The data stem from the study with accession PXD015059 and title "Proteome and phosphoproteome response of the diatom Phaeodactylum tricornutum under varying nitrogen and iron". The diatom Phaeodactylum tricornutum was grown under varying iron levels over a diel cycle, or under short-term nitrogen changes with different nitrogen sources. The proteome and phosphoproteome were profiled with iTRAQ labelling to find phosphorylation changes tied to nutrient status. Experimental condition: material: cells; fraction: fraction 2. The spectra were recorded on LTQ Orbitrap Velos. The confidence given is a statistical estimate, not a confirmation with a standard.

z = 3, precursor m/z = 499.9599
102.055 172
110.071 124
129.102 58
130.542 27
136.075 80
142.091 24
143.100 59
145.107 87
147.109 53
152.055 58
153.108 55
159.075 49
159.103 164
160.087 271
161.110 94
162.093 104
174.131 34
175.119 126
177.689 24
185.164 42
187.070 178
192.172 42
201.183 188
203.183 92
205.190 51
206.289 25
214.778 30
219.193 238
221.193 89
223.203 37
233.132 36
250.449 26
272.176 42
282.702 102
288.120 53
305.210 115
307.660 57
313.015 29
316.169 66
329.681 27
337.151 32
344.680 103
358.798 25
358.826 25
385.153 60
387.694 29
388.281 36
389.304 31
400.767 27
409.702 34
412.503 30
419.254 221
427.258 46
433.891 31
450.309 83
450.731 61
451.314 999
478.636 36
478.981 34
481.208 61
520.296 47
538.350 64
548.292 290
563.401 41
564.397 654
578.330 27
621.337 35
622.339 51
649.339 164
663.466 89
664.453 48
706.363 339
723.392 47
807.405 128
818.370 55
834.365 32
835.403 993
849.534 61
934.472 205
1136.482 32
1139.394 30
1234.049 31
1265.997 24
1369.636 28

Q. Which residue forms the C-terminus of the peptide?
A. That is lysine (K).

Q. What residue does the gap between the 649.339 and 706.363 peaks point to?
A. The gap is 57.024, which matches glycine (G), residue mass 57.021.

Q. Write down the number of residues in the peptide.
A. 8 amino acid residues.

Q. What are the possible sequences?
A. (+304.21)-NETGEVLK(+304.21) (confidence 0.99)

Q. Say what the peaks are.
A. 102.06 imm. E, 159.08 int(TG), 187.07 int(GE), 282.70 y2 2+, 288.12 int(ETG), 305.21 intact tag, 419.25 b1, 451.31 y1, 520.30 a2, 548.29 b2, 564.40 y2, 649.34 b3, 663.47 y3, 706.36 b4, 807.41 a5, 818.37 b5-NH3, 835.40 b5, 849.53 y5, 934.47 b6

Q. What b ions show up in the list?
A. b1, b2, b3, b4, b5 and b6.

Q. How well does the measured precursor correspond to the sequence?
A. The calculated m/z is 499.9626, so the error is -5.4 ppm.